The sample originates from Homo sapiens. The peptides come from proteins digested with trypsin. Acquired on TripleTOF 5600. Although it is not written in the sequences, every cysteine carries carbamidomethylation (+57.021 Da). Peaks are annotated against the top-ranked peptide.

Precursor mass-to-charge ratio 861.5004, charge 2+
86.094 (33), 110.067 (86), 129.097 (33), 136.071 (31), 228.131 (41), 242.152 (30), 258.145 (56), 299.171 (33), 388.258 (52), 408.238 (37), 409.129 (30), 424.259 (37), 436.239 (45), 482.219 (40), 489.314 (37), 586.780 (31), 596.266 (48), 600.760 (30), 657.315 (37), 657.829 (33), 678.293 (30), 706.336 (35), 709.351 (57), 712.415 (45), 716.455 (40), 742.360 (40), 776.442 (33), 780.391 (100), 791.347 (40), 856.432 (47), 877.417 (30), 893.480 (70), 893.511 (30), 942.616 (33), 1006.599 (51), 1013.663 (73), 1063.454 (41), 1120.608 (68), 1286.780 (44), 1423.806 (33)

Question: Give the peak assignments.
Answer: 388.258 is y3 +LQK | 489.314 is y4 +T | 942.616 is y8 | 1013.663 is y9 +A | 1286.780 is y11 +CL | 1423.806 is y12 +H | 712.415 is y12 2+ | 776.442 is y13 2+ +Q | 299.171 is b3 +AVQ | 436.239 is b4 +H | 596.266 is b5 +C | 709.351 is b6 +L | 780.391 is b7 +A | 893.480 is b8 +L | 1120.608 is b10 +LN | 258.145 is y2-NH3 | 408.238 is a4 | 242.152 is internal LQ | 482.219 is internal HCLA | 86.094 is imm L/I

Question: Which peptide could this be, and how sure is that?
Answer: AVQHCLALLNLTLQK, probability 99%